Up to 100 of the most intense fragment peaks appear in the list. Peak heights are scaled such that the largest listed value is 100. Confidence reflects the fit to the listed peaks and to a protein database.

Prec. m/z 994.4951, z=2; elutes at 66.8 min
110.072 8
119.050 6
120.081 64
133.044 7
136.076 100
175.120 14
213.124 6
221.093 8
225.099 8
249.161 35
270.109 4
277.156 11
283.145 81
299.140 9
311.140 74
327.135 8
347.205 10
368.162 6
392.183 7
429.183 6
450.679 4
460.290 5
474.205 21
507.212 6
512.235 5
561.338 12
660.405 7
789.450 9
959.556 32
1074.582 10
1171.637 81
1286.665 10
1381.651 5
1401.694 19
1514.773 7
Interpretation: FYYIDDPN(deam)GLEVTITAR, almost certain
Modifications: deamidation on N8 | Chemical formula: C91H134N20O30 | Calculated mass: 1986.9575 Da | Precursor mass error: +9.1 ppm | Matched intensity: 91% | Protein: Complement C3 (C3, A0A9L0RG95) | Protein positions: 315-331 | Species: Equus caballus | Order not shown by the fragments: F1-Y2, G9-L10, T15-A16
Peak identities: 120.08 is imm. F | 136.08 is imm. Y | 175.12 is y1 | 249.16 is YI-CO internal | 270.11 is PN(deam)G internal | 277.16 is YI internal | 283.15 is a2 | 299.14 is YY-CO internal | 311.14 is b2 | 327.14 is YY internal | 347.21 is y3 | 392.18 is YID internal | 460.29 is y4 | 474.21 is b3 | 507.21 is YIDD internal | 512.24 is PN(deam)GLE internal | 561.34 is y5 | 660.41 is y6 | 789.45 is y7 | 959.56 is y9 | 1074.58 is y10 | 1171.64 is y11 | 1286.67 is y12 | 1401.69 is y13 | 1514.77 is y14

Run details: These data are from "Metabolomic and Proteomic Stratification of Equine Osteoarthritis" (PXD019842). Organism of origin: Equus caballus. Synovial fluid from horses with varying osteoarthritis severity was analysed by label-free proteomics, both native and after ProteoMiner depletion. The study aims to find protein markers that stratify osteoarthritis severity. Sample details: material: synovial fluid; extract: ProteoMiner depleted. The digesting enzyme was trypsin. Instrument: Q Exactive.